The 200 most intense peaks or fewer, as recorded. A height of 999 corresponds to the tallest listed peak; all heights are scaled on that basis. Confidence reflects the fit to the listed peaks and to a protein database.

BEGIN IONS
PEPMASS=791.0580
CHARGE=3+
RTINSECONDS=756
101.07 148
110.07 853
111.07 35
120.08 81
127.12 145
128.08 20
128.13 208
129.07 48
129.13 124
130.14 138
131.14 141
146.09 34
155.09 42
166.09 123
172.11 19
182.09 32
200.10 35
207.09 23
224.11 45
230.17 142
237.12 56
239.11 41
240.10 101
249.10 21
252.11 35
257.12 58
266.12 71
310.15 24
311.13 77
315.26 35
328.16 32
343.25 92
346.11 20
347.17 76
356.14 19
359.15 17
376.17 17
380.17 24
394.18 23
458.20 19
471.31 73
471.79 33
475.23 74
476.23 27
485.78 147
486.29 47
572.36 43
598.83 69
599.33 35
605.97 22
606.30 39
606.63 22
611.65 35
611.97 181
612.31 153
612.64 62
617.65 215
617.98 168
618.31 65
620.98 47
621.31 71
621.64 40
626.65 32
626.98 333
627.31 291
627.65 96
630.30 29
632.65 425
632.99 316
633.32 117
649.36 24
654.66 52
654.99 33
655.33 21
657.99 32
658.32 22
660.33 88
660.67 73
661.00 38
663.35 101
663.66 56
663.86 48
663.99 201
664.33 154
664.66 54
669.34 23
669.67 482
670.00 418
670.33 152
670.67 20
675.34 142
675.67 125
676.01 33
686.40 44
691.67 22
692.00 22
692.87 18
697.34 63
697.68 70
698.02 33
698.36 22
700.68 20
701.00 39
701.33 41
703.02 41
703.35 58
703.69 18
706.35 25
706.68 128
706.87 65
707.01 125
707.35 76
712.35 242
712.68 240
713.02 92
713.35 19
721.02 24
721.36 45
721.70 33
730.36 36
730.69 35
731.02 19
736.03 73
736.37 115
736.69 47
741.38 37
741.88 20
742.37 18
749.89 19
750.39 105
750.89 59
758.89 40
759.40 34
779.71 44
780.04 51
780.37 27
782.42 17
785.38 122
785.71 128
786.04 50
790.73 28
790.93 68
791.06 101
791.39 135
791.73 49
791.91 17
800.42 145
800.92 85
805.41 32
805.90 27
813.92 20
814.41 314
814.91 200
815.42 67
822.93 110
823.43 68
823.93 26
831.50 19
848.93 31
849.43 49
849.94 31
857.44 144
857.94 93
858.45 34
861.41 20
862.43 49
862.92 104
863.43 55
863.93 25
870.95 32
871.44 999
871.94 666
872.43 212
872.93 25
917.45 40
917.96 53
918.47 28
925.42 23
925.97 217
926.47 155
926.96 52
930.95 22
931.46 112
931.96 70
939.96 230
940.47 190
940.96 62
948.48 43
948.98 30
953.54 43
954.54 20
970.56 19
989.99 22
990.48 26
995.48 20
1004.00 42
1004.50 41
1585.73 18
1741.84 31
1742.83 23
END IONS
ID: [TMT6plex]-LQTNQRPEESSQNHQQAF
Estimated confidence: near certain
Not ruled out: none found
Mods: a TMT 6/10/11-plex tag on the N-terminus
Theoretical neutral mass: 2370.1515 Da
Error: +0.3 ppm
Share of listed intensity explained: 46%
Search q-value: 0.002
Neutral mass: 2370.152 Da
Order not shown by the fragments: Q5-R6, P7-E8
Peak assignments: 101.07 -> imm Q, 110.07 -> imm H, 111.07 -> imm H iso1, 120.08 -> imm F, 127.12 -> reporter ion, 128.13 -> reporter ion, 129.13 -> reporter ion, 130.14 -> reporter ion, 131.14 -> reporter ion, 166.09 -> y1, 172.11 -> internal QA-CO, 200.10 -> internal QA, 224.11 -> internal NH-CO, 230.17 -> cleaved tag, 237.12 -> y2, 252.11 -> internal NH, 257.12 -> internal QQ, 266.12 -> internal HQ, 315.26 -> a1, 328.16 -> internal QQA, 343.25 -> b1, 347.17 -> y3-H2O, 356.14 -> internal PEE, 380.17 -> internal QNH, 394.18 -> internal HQQ, 471.31 -> b2, 475.23 -> y4-H2O, 485.78 -> b6++, 486.29 -> b6++ iso1, 572.36 -> b3, 598.83 -> b8++, 599.33 -> b8++ iso1, 630.30 -> y5, 663.35 -> b9++, 663.86 -> b9++ iso1, 686.40 -> b4, 698.36 -> b10-NH3++, 706.87 -> b10++, 741.38 -> b11-H2O++, 741.88 -> b11-H2O++ iso1, 750.39 -> b11++, 750.89 -> b11++ iso1, 785.38 -> parent-NH3+++, 785.71 -> parent-NH3+++ iso1, 786.04 -> parent-NH3+++ iso2, 791.06 -> parent+++, 791.39 -> parent+++ iso1, 791.73 -> parent+++ iso2, 805.41 -> b12-H2O++, 805.90 -> b12-NH3++, 814.41 -> b12++, 814.91 -> b12++ iso1, 815.42 -> b12++ iso2, 862.43 -> b13-H2O++, 862.92 -> b13-NH3++, 863.43 -> b13-NH3++ iso1, 863.93 -> b13-NH3++ iso2, 871.44 -> b13++, 871.94 -> b13++ iso1, 872.43 -> b13++ iso2, 930.95 -> b14-H2O++, 931.46 -> b14-NH3++, 931.96 -> b14-NH3++ iso1, 939.96 -> b14++, 940.47 -> b14++ iso1, 940.96 -> b14++ iso2, 953.54 -> b6-NH3, 954.54 -> b6-NH3 iso1, 970.56 -> b6, 995.48 -> b15-NH3++, 1004.00 -> b15++, 1004.50 -> b15++ iso1

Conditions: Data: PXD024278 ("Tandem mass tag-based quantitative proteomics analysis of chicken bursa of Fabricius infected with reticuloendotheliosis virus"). The biological material was derived from Gallus gallus. The sample: strain: specific-pathogen-free chicken; material: bursa of Fabricius; fraction: 5. The protein sample was treated with trypsin for digestion. Setup: Q Exactive Plus, HCD.